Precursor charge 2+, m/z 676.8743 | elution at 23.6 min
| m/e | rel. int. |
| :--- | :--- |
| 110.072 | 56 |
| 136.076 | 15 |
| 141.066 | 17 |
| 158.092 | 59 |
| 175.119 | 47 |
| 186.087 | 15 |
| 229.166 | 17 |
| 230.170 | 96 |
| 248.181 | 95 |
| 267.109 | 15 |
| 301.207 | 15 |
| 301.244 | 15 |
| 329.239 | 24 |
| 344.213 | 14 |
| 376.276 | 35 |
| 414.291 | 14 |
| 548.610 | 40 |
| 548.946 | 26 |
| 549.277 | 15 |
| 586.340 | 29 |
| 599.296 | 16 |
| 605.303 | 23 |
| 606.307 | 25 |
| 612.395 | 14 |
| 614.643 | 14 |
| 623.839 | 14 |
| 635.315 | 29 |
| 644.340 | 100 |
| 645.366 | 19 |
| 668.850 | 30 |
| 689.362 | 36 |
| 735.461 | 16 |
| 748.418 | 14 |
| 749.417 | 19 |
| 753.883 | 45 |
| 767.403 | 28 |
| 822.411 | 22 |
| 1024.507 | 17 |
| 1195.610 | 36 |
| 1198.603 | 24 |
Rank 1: [+229.1629]-VAADYSTQLR
Confidence: 70%
Peak assignments: imm(Y) (136.076), y1-NH3 (158.092), y1 (175.119), tag ion (230.170), a1 (301.244), b1 (329.239), b4 (586.340), y6 (767.403), y9 (1024.507)

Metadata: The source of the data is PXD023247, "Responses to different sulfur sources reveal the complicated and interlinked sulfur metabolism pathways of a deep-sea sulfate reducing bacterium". Species: Oceanidesulfovibrio marinus. Recorded for this sample: run type: fraction series; strain: CS1; material: cells. Enzyme: trypsin. Instrument: Q Exactive Plus, HCD.